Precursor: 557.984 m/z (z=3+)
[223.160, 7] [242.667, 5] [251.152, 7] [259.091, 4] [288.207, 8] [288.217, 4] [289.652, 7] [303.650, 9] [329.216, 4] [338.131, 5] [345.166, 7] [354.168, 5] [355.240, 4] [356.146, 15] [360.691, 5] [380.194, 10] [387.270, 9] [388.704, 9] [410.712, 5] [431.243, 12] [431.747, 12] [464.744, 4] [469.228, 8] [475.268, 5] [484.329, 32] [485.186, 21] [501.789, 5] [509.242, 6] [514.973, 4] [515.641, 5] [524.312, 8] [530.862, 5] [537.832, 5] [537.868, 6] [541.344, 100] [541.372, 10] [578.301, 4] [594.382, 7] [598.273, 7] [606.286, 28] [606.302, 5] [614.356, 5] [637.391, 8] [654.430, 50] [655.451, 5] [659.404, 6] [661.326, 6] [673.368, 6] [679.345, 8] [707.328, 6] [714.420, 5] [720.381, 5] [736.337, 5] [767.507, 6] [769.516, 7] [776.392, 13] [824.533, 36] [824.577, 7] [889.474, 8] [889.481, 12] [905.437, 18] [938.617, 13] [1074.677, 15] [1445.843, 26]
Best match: (+27.99)-TPEELHLGILGPVIR
Estimated probability: 85%
Next best: anything else (15%)
Molecular formula: C76H126N20O22 | Theoretical neutral mass: 1670.9356 Da | Matched intensity: 62% | Cleavages seen: 12 of 14 | Residues the ladder does not order: H6-L7, I14-R15
Peaks accounted for:
288.207: y2
387.270: y3
484.329: y4
242.667: y4²⁺
541.344: y5
654.430: y6
767.507: y7
824.533: y8
1074.677: y10
594.382: y11²⁺
1445.843: y13
514.973: y14³⁺
356.146: b3
485.186: b4
598.273: b5
905.437: b8
524.312: y5-NH3
714.420: y13-H2O²⁺
338.131: b3-H2O
251.152: int LH
259.091: int EE
380.194: int ELH
469.228: int PEEL
606.286: int PEELH

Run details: Peptides were generated by digestion with trypsin. Acquired on timsTOF Pro.